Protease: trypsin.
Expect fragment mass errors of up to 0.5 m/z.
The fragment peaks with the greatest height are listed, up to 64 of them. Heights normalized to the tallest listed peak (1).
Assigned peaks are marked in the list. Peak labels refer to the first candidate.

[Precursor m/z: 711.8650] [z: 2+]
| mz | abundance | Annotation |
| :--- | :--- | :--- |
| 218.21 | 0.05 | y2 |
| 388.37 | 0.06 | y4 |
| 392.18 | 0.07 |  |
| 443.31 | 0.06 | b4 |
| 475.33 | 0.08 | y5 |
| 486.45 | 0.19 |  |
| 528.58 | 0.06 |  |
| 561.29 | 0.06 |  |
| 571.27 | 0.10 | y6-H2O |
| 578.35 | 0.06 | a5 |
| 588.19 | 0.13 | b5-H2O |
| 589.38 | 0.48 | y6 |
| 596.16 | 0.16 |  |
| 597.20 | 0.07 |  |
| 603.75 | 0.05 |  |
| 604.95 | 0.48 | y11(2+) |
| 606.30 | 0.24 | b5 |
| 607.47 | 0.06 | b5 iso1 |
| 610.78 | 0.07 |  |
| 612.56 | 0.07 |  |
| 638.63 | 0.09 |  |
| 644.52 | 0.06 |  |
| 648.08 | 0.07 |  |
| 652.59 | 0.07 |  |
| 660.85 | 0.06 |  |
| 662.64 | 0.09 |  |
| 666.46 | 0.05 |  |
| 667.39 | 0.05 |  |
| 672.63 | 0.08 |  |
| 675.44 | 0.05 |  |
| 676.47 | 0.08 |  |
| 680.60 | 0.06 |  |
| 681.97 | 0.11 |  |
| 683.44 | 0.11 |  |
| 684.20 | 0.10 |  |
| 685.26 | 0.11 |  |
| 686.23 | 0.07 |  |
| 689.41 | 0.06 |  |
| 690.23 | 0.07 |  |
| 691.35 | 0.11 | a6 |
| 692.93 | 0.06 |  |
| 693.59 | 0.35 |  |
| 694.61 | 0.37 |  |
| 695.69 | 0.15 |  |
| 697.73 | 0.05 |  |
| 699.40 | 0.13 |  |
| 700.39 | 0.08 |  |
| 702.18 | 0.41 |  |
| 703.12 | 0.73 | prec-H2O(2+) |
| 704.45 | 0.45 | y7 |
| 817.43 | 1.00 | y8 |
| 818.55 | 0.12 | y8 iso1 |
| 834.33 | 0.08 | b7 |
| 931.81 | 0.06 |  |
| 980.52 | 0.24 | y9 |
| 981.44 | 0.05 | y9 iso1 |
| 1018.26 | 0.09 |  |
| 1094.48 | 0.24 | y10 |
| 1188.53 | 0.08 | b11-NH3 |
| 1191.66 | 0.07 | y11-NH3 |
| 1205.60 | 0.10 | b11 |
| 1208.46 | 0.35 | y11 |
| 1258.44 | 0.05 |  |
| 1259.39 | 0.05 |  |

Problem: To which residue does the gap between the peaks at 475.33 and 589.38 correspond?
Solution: For a gap of 114.05, the match is asparagine (N), with residue mass 114.04.

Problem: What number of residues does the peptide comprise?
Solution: The peptide is 13 residues long.

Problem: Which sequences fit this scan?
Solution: TLNNYIDNSGLAK (85%); alternatively TLNNYIDNSGIAK (10%)

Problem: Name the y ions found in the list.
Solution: y2, y4, y5, y6, y7, y8, y9, y10 and y11.

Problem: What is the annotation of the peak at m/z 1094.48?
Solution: The ion y10 accounts for m/z 1094.48: the last 10 residues (NYIDNSGLAK), charge 1+.

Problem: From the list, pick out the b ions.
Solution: b4, b5, b7 and b11.